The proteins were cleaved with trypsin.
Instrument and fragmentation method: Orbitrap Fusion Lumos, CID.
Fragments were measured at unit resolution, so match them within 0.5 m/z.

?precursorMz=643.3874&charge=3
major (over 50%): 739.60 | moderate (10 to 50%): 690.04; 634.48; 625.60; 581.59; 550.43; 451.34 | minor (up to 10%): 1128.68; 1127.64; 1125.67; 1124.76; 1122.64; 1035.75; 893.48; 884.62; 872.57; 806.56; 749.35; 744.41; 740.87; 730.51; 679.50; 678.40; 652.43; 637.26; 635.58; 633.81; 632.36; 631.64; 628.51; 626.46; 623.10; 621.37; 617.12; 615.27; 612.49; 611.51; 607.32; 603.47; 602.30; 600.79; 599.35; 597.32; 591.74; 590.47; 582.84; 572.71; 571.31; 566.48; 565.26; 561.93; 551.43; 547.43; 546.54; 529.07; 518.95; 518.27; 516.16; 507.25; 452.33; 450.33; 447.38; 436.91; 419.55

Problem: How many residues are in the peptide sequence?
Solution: Its length is 13 residues.

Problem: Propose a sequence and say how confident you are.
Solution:
1. [TMTpro]-ALIAAQYSGAQVK[TMTpro] (0.99)

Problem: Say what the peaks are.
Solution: 436.91: b6^2, 451.34: y1, 452.33: y1 13C, 550.43: y2, 551.43: y2 13C, 561.93: b8^2, 581.59: b9-H2O^2, 590.47: b9^2, 602.30: b3, 625.60: b10^2, 628.51: y9^2, 678.40: y3, 679.50: y3 13C, 690.04: b11^2, 739.60: b12^2, 806.56: y5, 872.57: b6, 893.48: y6, 1035.75: b7

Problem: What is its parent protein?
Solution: Elongation factor 1-gamma (eEF1gamma, Q9NJH0), residues 18 to 30.

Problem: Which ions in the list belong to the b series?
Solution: b3, b6, b7, b8, b9, b10, b11 and b12.